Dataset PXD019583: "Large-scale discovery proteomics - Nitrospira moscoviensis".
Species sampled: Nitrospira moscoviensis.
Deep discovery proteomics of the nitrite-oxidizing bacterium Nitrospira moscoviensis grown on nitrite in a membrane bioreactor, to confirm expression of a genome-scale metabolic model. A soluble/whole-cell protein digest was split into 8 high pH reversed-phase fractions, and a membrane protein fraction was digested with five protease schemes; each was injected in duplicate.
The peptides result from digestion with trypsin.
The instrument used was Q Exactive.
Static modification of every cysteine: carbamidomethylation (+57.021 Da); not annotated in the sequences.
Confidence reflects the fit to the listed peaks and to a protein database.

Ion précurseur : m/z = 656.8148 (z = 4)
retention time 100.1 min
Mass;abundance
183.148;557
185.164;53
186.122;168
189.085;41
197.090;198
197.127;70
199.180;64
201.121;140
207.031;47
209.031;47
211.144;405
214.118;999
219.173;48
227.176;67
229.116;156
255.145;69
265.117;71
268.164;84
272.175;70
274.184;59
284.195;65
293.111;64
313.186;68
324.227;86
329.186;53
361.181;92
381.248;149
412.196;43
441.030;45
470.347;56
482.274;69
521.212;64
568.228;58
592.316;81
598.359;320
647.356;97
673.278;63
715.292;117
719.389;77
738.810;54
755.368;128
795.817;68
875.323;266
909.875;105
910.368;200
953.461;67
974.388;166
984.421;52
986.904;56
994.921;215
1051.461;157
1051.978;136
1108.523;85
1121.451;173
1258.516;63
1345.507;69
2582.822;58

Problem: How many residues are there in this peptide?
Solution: A total of 23 residues.

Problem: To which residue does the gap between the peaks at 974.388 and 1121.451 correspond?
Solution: A residue mass of 147.068, that of phenylalanine (F), matches the observed gap of 147.063.

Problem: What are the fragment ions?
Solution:
  183.148 internal PL-CO
  186.122 a2
  197.090 b2-NH3
  197.127 internal VP
  199.180 internal LL-CO
  201.121 internal VE-CO
  211.144 internal PL
  214.118 b2
  227.176 internal LL
  229.116 internal VE
  284.195 internal LLG
  313.186 b3
  324.227 internal PLL
  361.181 y3
  381.248 internal PLLG
  521.212 y4
  673.278 y11 2+
  715.292 y6
  755.368 b20 3+
  795.817 y13 2+
  875.323 y7
  909.875 y15 2+
  910.368 y15 2+ isotope
  974.388 y8
  994.921 y17 2+
  1051.461 y18 2+
  1121.451 y9
  1258.516 y10

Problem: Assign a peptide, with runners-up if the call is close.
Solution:
  VNVPLLGIVENMSHFVCGHCGER - confident, 99%